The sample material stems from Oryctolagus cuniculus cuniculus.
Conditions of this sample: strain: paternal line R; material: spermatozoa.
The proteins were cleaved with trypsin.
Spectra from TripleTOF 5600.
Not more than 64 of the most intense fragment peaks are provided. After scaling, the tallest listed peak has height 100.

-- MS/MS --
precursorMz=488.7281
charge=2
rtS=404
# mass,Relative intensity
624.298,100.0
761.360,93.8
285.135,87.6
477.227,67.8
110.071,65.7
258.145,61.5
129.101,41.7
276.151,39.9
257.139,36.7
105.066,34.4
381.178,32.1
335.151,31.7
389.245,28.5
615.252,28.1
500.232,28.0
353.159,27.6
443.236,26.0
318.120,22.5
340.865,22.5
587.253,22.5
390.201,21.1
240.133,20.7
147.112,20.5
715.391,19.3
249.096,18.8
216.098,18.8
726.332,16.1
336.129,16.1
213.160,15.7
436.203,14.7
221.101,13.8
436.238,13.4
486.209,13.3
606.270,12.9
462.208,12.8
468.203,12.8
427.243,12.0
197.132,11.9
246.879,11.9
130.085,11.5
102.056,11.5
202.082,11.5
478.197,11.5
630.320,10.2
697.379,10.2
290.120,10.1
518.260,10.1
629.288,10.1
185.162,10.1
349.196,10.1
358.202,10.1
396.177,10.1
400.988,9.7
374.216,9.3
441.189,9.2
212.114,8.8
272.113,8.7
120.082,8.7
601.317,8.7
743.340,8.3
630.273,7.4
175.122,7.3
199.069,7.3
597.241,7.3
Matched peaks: y5 624.298, y6 761.360, HF internal 285.135, y4 477.227, imm. H 110.071, y2-H2O 258.145, y1-H2O 129.101, y2 276.151, HF-CO internal 257.139, y6(2+) 381.178, b3-H2O 335.151, b4 500.232, b3 353.159, b5 587.253, y3 390.201, y1 147.112, b2 216.098, b3-NH3 336.129, y7-H2O(2+) 436.203, HFSN internal 486.209, y1-NH3 130.085, imm. E 102.056, SN internal 202.082, imm. F 120.082, y6-H2O 743.340, b2-NH3 199.069
Leading candidate: SQHFSNEK, near certain, 99%
Modified residues: none; Precursor mass error: +0.7 ppm; Bond coverage: 6 of 7; Protein: Monocarboxylate transporter 1 (SLC16A1, G1TCC1); Position in protein: 290-297; Taxon: Oryctolagus cuniculus; Residues whose order the peaks leave open: S1-Q2